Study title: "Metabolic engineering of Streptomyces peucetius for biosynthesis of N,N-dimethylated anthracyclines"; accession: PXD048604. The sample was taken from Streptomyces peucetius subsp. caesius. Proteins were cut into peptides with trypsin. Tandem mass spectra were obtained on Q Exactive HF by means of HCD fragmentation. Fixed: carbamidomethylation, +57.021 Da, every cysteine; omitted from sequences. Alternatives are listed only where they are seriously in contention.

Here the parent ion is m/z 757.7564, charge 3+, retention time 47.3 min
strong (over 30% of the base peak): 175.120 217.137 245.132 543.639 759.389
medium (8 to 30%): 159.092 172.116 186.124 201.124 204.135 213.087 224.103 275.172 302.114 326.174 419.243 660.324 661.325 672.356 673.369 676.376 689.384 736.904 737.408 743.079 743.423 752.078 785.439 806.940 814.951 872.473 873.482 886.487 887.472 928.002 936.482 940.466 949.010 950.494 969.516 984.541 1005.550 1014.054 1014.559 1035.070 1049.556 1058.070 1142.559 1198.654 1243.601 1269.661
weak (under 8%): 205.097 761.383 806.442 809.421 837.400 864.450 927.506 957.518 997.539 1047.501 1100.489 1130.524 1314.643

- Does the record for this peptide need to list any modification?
  None to report.

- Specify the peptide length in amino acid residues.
  Length: 21 residues.

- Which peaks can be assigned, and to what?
  175.120 y1; 201.124 VT internal; 217.137 a2; 245.132 b2; 419.243 y3; 672.356 y6-NH3; 676.376 y19³⁺; 689.384 y6; 736.904 y14²⁺; 737.408 y14²⁺ 13C; 752.078 prec-NH3³⁺; 785.439 y7-NH3; 806.442 y15-NH3²⁺; 806.940 y15-NH3²⁺ 13C; 814.951 y15²⁺; 872.473 y16²⁺; 886.487 y8-NH3; 949.010 y18-NH3²⁺; 957.518 y18²⁺; 997.539 b9; 1005.550 y19-NH3²⁺; 1014.054 y19²⁺; 1014.559 y19²⁺ 13C; 1269.661 b12

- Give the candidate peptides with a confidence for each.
  MILGLDRPTSGQVTIGGRPFR
ID confidence: 0.99